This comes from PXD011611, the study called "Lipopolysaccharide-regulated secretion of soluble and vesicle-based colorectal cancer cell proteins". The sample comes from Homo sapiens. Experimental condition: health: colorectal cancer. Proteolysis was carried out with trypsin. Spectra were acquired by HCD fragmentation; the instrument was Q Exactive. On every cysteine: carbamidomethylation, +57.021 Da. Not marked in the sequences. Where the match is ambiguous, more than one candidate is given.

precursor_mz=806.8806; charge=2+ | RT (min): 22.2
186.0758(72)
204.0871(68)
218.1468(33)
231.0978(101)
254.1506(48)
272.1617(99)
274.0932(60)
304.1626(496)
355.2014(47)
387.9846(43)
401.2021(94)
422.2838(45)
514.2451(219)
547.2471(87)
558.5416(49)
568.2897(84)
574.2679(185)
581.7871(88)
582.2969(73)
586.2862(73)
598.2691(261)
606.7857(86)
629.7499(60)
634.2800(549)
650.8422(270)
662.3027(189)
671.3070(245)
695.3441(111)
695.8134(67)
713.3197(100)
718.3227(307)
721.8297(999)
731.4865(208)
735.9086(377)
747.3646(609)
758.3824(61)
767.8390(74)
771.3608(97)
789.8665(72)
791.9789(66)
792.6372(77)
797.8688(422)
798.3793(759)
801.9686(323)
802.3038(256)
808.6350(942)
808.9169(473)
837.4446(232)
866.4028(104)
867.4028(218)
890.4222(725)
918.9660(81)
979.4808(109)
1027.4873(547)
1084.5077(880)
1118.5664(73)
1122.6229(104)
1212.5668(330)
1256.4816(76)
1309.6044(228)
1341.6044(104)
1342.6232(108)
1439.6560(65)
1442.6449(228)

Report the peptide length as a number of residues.
14 residues.

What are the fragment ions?
231.10,internal-TE
254.15,b3-H2O+
272.16,b3+
304.16,y2+
401.20,b4+
514.25,y8++
547.25,y4+
586.29,b6+
598.27,y10-NH3++
606.79,y10++
634.28,y5+
662.30,y11-H2O++
671.31,y11++
713.32,y12-NH3++
721.83,y12++
747.36,y6+
771.36,y13++
866.40,b8+
890.42,y7+
979.48,b9+
1027.49,y8+
1084.51,y9+
1212.57,y10+
1309.60,b12+
1341.60,y11+
1442.64,y12+

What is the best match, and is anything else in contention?
  AVTEQGHE(me)LSNEER [fairly confident, 90%]

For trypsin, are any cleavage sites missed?
Missed cleavages: none.

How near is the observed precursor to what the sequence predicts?
Referenced to the computed m/z of 806.8817, the error is -1.4 ppm.